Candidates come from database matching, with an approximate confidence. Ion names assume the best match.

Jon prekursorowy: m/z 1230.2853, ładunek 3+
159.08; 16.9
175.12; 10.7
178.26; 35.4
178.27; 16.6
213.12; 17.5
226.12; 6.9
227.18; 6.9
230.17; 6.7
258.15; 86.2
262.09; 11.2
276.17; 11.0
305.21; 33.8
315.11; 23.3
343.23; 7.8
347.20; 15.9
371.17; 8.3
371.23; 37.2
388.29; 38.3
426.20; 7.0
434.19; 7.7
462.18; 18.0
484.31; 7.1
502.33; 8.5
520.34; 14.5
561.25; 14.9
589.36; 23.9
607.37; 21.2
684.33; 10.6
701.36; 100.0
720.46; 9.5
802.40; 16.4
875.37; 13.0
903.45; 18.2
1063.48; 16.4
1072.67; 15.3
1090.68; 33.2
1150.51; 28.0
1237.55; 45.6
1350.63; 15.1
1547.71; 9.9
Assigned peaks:
175.12  y1 +R
276.17  y2 +T
347.20  y3 +A
701.36  y6 +PQE
802.40  y7 +T
903.45  y8 +T
1063.48  y9 +C[+57.0215]
1150.51  y10 +S
1237.55  y11 +S
1350.63  y12 +L
159.08  b2 +SA
258.15  b3 +V
371.23  b4 +L
484.31  b5 +I
1090.68  b8 +SSK[+304.2071]
684.33  y6-NH3
1072.67  b8-H2O
343.23  a4
226.12  int PQ
227.18  int LI
262.09  int C[+57.0215]T
426.20  int PQEA
502.33  int SK[+304.2071]-H2O
520.34  int SK[+304.2071]
589.36  int SSK[+304.2071]-H2O
607.37  int SSK[+304.2071]
720.46  int ISSK[+304.2071]
305.21  tag ion
Top hit: SAVLISSK[+304.2071]P[+15.9949]GC[+57.0215]FVAGADINMLSSC[+57.0215]TTPQEATR [tentative]; SAVLISSK[+304.2071]PGC[+57.0215]FVAGADINM[+15.9949]LSSC[+57.0215]TTPQEATR [tentative]

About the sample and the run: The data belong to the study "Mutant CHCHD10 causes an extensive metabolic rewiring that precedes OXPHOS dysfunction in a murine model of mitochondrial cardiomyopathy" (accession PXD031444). Sample: Mus musculus. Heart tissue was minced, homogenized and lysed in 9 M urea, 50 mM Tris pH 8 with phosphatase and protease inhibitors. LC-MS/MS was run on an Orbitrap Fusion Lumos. Conditions of this sample: material: heart. The proteins underwent trypsin digestion. Note that the data were acquired on Orbitrap Fusion Lumos with HCD fragmentation.